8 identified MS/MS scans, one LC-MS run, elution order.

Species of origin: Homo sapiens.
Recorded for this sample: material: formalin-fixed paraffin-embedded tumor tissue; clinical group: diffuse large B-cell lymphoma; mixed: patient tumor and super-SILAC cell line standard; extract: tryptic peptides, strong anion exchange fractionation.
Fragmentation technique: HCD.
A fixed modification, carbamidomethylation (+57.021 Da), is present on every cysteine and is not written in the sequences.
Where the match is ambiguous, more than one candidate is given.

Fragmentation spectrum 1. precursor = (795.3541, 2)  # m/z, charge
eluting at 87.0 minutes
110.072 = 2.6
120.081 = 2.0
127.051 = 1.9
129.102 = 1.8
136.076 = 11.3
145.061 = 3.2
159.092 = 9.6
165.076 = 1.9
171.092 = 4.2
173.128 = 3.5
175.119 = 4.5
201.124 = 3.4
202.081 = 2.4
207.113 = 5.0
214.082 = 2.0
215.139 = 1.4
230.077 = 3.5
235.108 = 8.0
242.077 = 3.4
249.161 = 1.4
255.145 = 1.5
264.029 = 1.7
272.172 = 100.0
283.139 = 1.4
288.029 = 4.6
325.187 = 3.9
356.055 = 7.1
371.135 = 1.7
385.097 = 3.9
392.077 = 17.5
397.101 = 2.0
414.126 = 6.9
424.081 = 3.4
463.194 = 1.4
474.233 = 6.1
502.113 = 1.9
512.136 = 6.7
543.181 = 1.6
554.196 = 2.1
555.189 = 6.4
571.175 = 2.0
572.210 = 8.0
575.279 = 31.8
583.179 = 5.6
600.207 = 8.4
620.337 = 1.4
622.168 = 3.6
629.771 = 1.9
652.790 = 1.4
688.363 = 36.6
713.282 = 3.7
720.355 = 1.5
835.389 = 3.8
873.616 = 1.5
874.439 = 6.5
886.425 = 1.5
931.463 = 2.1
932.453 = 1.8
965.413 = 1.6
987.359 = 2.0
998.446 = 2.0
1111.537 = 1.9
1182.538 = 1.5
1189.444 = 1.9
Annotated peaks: y1 175.119, y2 272.172, y4 474.233, y5 575.279, y6 688.363, y7 874.439, y8 931.463, y2-17 255.145, y11-17^2 629.771, internal DN-28 202.081, internal LT 215.139, internal DN 230.077, imm W 159.092
Candidate peptides:
  (carb)-DRDNDGWLTSDPR (high)

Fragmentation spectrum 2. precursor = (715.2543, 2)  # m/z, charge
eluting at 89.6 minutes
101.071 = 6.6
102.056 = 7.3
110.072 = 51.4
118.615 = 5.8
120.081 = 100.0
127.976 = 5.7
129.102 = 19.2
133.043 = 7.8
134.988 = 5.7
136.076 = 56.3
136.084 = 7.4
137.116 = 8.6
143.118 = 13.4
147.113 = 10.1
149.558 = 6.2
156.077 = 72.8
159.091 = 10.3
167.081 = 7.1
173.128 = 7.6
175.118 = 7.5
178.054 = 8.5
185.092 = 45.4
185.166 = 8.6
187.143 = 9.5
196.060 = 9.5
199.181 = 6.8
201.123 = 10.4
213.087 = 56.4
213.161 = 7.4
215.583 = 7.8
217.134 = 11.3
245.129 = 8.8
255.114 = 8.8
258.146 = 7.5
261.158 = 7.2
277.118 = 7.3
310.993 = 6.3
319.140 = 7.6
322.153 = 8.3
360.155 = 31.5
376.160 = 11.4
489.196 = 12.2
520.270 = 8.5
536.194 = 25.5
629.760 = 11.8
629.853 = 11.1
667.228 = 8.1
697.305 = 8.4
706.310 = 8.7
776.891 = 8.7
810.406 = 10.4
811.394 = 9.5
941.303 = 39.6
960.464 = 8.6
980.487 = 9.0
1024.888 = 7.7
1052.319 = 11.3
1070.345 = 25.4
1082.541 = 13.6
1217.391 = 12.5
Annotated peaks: y1 156.077, y2 319.140, y3 376.160, y4 536.194, y5 667.228, y7 941.303, y8 1070.345, b2 213.087, b3 360.155, b4 489.196, a2 185.092, internal PF-28 217.134, internal PF 245.129, internal FE 277.118, imm E 102.056, imm H 110.072, imm F 120.081, imm C(cam) 133.043, imm Y 136.076
Candidate peptides:
  DPFECNMCGYH (high)

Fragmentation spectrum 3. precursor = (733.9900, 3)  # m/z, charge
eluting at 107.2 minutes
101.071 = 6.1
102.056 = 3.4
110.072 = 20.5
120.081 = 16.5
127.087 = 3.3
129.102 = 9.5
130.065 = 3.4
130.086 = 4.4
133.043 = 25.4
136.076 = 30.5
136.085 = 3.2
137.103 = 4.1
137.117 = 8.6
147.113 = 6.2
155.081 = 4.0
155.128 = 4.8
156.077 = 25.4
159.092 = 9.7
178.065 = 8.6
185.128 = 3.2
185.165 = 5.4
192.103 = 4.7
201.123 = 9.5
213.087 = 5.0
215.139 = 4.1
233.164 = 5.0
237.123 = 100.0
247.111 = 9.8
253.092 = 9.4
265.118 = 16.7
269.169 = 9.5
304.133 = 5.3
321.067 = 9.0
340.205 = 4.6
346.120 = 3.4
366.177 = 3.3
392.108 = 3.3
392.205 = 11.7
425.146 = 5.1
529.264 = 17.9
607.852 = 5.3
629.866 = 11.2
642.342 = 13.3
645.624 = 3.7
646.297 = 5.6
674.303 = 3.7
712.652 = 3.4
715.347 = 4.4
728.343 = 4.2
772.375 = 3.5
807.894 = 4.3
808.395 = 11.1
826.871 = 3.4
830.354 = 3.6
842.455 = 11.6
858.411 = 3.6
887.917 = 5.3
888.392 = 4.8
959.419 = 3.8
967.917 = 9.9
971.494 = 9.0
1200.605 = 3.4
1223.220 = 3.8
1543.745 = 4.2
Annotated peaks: y1 156.077, y3 392.205, y4 529.264, y5 642.342, y7 842.455, y8 971.494, y12^2 715.347, y13 1543.745, y13^2 772.375, y14^2 807.894, y15^2 887.917, y16^2 967.917, b2 265.118, b3 425.146, y16-17^2 959.419, b2-18 247.111, a2 237.123, internal TV 201.123, internal CC 321.067, internal TED 346.120, imm E 102.056, imm H 110.072, imm C(cam) 133.043, imm Y 136.076, y14^2 isotope 808.395
Candidate peptides:
  TYCCANTEDLETVIHHVH picked at isotope +1 (fairly high)

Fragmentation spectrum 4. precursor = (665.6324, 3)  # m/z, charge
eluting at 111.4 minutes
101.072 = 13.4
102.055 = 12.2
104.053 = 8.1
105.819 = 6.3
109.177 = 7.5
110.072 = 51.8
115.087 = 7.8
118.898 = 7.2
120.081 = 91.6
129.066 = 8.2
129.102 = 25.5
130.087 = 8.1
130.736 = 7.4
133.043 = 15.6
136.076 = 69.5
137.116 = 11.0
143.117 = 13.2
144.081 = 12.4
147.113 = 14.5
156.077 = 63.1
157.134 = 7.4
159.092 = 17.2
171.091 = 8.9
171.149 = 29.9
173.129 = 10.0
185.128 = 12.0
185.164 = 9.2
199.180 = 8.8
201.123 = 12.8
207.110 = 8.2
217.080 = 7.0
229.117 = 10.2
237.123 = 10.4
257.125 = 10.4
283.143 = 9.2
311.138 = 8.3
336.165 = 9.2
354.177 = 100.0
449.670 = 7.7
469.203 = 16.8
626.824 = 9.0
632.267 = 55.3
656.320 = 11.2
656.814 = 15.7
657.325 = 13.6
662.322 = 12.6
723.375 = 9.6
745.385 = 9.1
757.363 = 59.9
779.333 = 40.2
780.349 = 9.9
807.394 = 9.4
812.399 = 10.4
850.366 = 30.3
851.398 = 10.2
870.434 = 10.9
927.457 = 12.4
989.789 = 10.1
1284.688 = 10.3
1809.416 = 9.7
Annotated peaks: y1 156.077, y2 257.125, y2^2 129.066, y3 354.177, y4 469.203, y5 632.267, y6 779.333, y7 850.366, b7 757.363, b8 870.434, y3-18 336.165, internal LD-28 201.123, internal LD 229.117, internal FY-28 283.143, internal FY 311.138, imm Q 101.072, imm H 110.072, imm F 120.081, imm C(cam) 133.043, imm Y 136.076
Candidate peptides:
  YQHTGAVLDCAFYDPTH (high)

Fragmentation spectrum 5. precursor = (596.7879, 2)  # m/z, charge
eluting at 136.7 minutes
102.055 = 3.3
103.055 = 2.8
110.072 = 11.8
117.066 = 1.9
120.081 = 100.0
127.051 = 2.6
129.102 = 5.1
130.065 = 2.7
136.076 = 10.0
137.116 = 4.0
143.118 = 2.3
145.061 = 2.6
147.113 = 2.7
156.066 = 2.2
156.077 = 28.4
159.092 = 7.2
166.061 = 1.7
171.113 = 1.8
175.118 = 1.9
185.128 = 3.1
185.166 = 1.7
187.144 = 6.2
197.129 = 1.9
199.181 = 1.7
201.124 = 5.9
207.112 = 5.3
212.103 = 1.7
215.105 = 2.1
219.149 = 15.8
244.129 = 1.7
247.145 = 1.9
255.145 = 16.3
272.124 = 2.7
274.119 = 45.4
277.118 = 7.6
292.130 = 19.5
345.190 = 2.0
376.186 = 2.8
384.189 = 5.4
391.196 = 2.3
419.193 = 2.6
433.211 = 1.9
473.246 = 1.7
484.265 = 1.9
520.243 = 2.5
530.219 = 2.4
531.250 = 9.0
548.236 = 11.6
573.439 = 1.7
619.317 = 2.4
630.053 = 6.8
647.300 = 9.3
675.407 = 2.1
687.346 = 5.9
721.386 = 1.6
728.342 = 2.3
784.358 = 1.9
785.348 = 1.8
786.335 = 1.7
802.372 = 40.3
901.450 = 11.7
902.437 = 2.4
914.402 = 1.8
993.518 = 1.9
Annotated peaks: y1 156.077, y2 255.145, y3 384.189, y4 531.250, y6 687.346, y7 802.372, y8 901.450, b2 145.061, b3 292.130, b4 391.196, y7-18 784.358, y7-17 785.348, b2-18 127.051, b3-18 274.119, a2 117.066, internal VN(deam) 215.105, internal FV-28 219.149, internal FV 247.145, internal VN(deam)G 272.124, internal FE 277.118, internal VFE 376.186, internal FVN(deam)G 419.193, internal GVFE 433.211, imm E 102.055, imm H 110.072, imm F 120.081
Candidate peptides:
  GSFVN(deam)GVFEVH (high)

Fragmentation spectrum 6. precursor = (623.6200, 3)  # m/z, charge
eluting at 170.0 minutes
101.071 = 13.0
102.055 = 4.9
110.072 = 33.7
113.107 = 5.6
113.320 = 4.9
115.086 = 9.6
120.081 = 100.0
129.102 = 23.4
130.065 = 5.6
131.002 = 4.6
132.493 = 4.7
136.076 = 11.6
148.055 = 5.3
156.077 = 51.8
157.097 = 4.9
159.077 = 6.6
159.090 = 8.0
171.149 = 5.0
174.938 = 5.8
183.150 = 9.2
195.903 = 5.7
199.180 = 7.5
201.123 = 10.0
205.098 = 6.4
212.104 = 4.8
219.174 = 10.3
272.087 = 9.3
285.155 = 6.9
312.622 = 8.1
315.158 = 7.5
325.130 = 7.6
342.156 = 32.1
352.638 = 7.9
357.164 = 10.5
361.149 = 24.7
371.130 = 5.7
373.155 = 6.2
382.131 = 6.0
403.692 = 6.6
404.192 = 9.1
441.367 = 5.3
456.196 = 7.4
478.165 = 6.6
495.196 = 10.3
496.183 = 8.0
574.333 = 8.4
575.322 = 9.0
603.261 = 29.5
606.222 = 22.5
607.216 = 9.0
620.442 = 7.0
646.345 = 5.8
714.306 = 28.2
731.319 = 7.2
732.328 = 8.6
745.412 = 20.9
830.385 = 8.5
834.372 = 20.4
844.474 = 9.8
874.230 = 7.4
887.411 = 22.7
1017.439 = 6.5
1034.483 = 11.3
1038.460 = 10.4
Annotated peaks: y1 156.077, y2 342.156, y3 456.196, y4 603.261, y5 731.319, y6 830.385, y7 887.411, y8 1034.483, b3 382.131, b4 496.183, b5^2 312.622, b6^2 361.149, b7 834.372, b9 1038.460, y5-17 714.306, y8-17 1017.439, b4-18 478.165, b5-18 606.222, b5-17 607.216, b6-17^2 352.638, a1 102.055, internal GV-28 129.102, internal GV 157.097, internal FG 205.098, internal GVQ 285.155, internal DHNQ 495.196, imm Q 101.071, imm H 110.072, imm F 120.081, imm W 159.090, y5 isotope 732.328
Candidate peptides:
  EDHNQPLFGVQFNWH picked at isotope +1 (fairly high)

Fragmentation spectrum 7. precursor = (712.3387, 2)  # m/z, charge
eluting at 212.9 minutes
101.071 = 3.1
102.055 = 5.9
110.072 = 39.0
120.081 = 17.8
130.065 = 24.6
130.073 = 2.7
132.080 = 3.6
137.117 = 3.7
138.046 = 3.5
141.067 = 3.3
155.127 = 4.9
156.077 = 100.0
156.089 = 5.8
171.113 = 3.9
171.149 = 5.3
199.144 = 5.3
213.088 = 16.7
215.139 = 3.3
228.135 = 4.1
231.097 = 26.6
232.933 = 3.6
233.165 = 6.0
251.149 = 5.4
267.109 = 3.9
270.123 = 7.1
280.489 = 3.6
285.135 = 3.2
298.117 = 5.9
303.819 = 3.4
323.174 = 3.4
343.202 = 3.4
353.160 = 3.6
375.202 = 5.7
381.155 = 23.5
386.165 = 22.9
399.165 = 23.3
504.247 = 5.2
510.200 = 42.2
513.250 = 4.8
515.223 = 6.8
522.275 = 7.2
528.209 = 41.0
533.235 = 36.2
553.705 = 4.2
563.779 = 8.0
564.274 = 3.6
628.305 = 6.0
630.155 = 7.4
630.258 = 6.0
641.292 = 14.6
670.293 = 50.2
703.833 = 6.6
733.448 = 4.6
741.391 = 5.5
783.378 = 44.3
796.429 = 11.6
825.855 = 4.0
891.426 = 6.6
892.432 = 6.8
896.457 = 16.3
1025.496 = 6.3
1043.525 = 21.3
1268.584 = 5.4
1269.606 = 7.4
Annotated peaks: y1 156.077, y3 386.165, y4 533.235, y5 670.293, y6 783.378, y7 896.457, y8 1025.496, y8^2 513.250, y9^2 563.779, b2 298.117, b3 399.165, b4 528.209, b5 641.292, b7 891.426, b10 1268.584, y2-18 267.109, y4-18 515.223, y8-18^2 504.247, b3-18 381.155, b4-18 510.200, a2 270.123, prec-17^2 703.833, internal TE-18 213.088, internal TE 231.097, internal LH 251.149, internal HF 285.135, imm Q 101.071, imm E 102.055, imm H 110.072, imm F 120.081, b7 isotope 892.432
Candidate peptides:
  (pyro)-QWTEILHFTEH (high)

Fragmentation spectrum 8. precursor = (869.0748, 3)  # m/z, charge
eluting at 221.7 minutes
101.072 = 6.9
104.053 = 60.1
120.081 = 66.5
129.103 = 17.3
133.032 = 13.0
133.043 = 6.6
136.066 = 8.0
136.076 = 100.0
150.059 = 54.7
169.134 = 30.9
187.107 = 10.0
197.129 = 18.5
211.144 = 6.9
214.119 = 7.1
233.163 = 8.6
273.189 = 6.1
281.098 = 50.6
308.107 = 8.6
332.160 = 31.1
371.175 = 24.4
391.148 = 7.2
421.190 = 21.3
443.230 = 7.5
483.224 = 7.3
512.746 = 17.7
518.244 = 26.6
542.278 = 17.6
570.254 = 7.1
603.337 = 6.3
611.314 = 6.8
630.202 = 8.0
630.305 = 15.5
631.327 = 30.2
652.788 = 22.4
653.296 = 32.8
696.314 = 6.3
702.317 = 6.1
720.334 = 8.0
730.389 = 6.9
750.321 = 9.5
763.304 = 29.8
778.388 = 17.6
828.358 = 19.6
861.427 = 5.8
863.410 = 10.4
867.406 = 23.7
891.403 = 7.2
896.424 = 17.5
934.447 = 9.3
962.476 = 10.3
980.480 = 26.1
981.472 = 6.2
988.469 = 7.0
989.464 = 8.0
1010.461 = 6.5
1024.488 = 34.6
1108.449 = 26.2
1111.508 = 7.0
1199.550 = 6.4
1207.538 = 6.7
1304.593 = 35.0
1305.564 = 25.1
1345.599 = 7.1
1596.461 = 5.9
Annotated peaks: y1 150.059, y2 281.098, y6 763.304, y7 891.403, y9 1108.449, y10 1207.538, y11 1304.593, y11^2 652.788, y12^2 696.314, b2 187.107, b6 720.334, b7 867.406, b8 980.480, y3-18 391.148, y16-18^2 934.447, b3-18 332.160, b6-18 702.317, b8-18 962.476, prec-17^3 863.410, internal PV-28 169.134, internal PV 197.129, internal PL 211.144, internal CF 308.107, internal PLC 371.175, internal LCF 421.190, internal PLCF 518.244, internal PLCFI 631.327, internal PLCFIF 778.388, imm Q 101.072, imm M 104.053, imm F 120.081, imm C(cam) 133.043, imm Y 136.076, y11^2 isotope 653.296
Candidate peptides:
  VSYPLCFIFSSPVGCKPEQQMM (high)